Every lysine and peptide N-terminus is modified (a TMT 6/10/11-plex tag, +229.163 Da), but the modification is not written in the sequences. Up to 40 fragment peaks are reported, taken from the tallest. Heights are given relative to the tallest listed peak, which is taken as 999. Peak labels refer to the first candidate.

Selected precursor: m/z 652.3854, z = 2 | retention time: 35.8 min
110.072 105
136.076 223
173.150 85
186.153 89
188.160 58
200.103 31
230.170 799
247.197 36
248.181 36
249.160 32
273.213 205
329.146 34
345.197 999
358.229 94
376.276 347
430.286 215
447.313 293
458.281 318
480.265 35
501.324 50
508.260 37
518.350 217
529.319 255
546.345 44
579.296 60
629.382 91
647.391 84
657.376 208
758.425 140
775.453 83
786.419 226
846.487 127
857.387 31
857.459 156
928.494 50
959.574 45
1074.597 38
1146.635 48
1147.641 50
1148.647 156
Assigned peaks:
m/z 376.276: y1
m/z 447.313: y2
m/z 518.350: y3
m/z 647.391: y4
m/z 775.453: y5
m/z 846.487: y6
m/z 959.574: y7
m/z 345.197: b1
m/z 458.281: b2
m/z 529.319: b3
m/z 657.376: b4
m/z 786.419: b5
m/z 857.459: b6
m/z 928.494: b7
m/z 629.382: y4-H2O
m/z 758.425: y5-NH3
m/z 430.286: a2
m/z 501.324: a3
m/z 200.103: internal AQ
m/z 329.146: internal AQE
m/z 230.170: cleaved tag
Ranked matches:
- DIAQEAAK - secure, 99%
Chemical formula: C51[13C]8H100N12[15N]2O18; Backbone bonds with an ion: 7 of 7; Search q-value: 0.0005; Residues the ladder does not order: none

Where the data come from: The sample comes from Lathyrus oleraceus subsp. oleraceus. Recorded for this sample: material: seed protein isolate. Proteolysis: trypsin. The instrument in this experiment was Q Exactive; ions were fragmented by HCD.